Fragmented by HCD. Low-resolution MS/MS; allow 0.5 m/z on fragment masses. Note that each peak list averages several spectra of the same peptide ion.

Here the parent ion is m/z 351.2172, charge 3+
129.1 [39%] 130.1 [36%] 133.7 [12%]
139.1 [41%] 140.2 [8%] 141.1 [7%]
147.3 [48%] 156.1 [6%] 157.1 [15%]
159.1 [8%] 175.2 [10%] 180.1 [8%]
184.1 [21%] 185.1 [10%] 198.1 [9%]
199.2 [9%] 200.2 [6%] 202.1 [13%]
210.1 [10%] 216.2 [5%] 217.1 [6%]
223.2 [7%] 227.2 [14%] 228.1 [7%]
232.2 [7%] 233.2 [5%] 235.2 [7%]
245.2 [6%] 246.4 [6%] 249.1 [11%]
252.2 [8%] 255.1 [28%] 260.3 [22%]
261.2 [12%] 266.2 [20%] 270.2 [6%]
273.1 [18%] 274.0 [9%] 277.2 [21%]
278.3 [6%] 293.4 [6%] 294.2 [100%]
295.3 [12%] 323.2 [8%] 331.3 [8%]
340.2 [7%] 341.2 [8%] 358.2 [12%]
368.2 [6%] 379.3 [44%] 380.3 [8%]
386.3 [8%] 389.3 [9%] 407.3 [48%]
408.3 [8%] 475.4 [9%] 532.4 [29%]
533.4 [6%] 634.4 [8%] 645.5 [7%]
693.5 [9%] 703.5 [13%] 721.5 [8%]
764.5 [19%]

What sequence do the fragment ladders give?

With a charge of 3+, the precursor at m/z 351.2172 amounts to 1050.630 Da as a neutral molecule.

y series, reading in from the C-terminus, initial value water plus a proton (19.018):
y1 147.3: +128.3 = K/Q
y2 260.3: +113.0 = L/I
y3 331.3: +71.0 = A
y5 475.4: +144.1 = a gap that fits G + S (order open)
y6 532.4: +57.0 = G
y7 645.5: +113.1 = L/I
Remainder from the last y ion to MH+: 406.1 = unidentified residues

b ions in order from the N-terminus, measured from a proton (1.007):
b2 294.2: +293.2 = a gap that fits H + R (order open)
b3 407.3: +113.1 = L/I
b 634.4: +227.1 = a gap that fits A + R, or K/Q + V, or L/I + N (order open)
b 721.5: +87.1 = S
Beyond the last b ion, up to the whole peptide (MH+, less water): 312.1 = a gap consistent with R + R

Given the precursor mass, the b ion at 634.4 and the y ion at 475.4 break bonds that are 57.2 apart: G

Putting the steps together: [293.2 Da]LLGGSAL(K/Q). This is not a full sequence. L stands for leucine or isoleucine, which have the same mass.

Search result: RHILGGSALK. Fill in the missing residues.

Gap 293.2 -> RH (293.160)
Total: 1050.630 Da calculated, 1050.630 Da from the precursor.

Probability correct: 99%
Assignments:
* 129.1 = a(1) or y(1)-18
* 147.3 = y(1)
* 260.3 = y(2)
* 266.2 = a(2)
* 277.2 = b(2)-17
* 294.2 = b(2)
* 323.2 = y(7)^2
* 331.3 = y(3)
* 379.3 = a(3)
* 389.3 = b(3)-18
* 407.3 = b(3)
* 408.3 = b(3) iso1
* 475.4 = y(5)
* 532.4 = y(6)
* 533.4 = y(6) iso1
* 634.4 = b(6)
* 645.5 = y(7)
* 703.5 = b(7)-18
* 721.5 = b(7)